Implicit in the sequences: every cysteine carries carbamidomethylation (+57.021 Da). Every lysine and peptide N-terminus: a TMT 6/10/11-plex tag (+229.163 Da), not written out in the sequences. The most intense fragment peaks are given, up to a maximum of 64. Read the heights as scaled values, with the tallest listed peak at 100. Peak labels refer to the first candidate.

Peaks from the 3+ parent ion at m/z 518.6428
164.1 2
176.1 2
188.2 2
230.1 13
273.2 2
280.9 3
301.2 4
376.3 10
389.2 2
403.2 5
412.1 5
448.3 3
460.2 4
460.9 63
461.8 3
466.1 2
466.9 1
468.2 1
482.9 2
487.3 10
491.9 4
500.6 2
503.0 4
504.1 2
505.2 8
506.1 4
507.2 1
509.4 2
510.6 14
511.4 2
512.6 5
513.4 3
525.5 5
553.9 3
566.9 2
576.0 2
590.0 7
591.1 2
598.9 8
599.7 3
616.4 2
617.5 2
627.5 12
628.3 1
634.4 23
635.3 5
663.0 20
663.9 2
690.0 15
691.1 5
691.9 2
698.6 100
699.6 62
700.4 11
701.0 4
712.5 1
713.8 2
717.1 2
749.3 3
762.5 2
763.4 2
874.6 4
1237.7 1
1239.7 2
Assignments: a(1) at 273.2; b(1) at 301.2; y(1) at 376.3; b(3)++ at 403.2; b(2) at 448.3; b(4)++ at 460.9; y(2)-H2O at 487.3; y(2) at 505.2; b(5)++ at 525.5; y(5)++ at 553.9; b(6)++ at 590.0; y(3)-H2O at 616.4; y(6)++ at 627.5; y(3) at 634.4; y(3) iso1 at 635.3; y(4) at 749.3
Proposed peptide: AFKDEEK
Probability correct: 99%
Competing matches: none close
Mods: only the fixed ones; Chemical formula: C62[13C]12H119N12[15N]3O20; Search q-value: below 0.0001; Protein's organism: Homo sapiens; Measured neutral mass: 1552.907 Da; Order taken from the database: none

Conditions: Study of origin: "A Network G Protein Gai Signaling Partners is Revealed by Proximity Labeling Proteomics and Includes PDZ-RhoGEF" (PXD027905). Sample origin: Homo sapiens. Proteins were digested with trypsin. Acquired on Orbitrap Fusion with CID. Fragment tolerance: 0.5 m/z.